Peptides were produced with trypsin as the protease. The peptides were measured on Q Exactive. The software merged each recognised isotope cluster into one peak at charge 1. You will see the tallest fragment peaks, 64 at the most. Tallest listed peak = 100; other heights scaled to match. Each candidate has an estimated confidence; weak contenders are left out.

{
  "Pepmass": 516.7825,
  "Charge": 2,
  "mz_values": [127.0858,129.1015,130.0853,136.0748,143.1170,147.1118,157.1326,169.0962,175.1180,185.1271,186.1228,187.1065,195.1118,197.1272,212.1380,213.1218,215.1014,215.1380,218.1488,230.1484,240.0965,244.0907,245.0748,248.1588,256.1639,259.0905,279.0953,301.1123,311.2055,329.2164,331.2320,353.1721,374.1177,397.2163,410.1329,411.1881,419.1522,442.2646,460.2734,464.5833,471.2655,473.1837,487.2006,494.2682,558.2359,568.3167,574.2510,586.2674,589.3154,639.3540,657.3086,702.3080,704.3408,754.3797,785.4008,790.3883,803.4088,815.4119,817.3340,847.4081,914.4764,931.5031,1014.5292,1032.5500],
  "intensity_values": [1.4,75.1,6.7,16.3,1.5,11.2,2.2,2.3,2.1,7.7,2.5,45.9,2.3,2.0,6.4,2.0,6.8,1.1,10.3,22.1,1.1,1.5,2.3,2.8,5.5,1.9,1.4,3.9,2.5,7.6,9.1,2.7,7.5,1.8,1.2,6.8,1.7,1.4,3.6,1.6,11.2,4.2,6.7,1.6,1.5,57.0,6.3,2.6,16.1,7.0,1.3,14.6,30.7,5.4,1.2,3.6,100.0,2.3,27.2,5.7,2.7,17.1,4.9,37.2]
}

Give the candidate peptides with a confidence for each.
TKVDEELAK
How sure: near certain

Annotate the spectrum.
y1-H2O+ 129.1015; y1-NH3+ 130.0853; y1+ 147.1118; b2-H2O+ 212.1380; b2-NH3+ 213.1218; y2+ 218.1488; b2+ 230.1484; b3-H2O+ 311.2055; b3+ 329.2164; y3+ 331.2320; internal DEE 374.1177; y4-H2O+ 442.2646; y4+ 460.2734; internal VDEE 473.1837; internal DEEL 487.2006; y5+ 589.3154; y6+ 704.3408; y7-H2O+ 785.4008; y7+ 803.4088; b7+ 815.4119; y8-NH3+ 914.4764; y8+ 931.5031; prec+ 1032.5500

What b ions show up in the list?
b2, b3 and b7.